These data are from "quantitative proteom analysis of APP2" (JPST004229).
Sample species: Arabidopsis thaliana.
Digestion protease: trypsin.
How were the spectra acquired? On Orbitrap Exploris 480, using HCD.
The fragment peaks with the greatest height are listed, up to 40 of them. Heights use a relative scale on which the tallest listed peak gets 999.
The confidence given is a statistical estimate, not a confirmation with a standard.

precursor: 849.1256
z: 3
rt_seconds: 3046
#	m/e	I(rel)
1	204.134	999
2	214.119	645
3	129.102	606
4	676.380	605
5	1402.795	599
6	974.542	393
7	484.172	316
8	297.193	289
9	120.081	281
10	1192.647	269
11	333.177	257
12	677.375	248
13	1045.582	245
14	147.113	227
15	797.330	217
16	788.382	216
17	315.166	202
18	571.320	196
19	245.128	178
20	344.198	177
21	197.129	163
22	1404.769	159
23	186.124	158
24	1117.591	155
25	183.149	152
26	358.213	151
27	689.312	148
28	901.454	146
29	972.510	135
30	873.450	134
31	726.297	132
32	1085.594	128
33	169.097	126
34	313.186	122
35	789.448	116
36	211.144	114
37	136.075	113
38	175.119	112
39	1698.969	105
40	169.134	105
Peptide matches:
#1 VNVTM(ox)SAQPAKPIFAGQLPFGLSR [fairly high, 90%]
Molecular formula: C115H185N31O32S; Error: +1.1 ppm; Precursor neutral mass: 2544.355 Da
Identified fragments: 120.08 is imm F, 169.10 is int(PA), 175.12 is y1, 183.15 is int(PI-CO), 186.12 is a2, 211.14 is int(PI), 214.12 is b2, 245.13 is y2-NH3, 297.19 is int(PAK), 313.19 is b3, 315.17 is int(NVT), 358.21 is y3-NH3, 676.38 is y6, 677.38 is b13²⁺, 974.54 is y9, 1045.58 is y10, 1192.65 is y11, 1402.80 is y13, 1698.97 is y16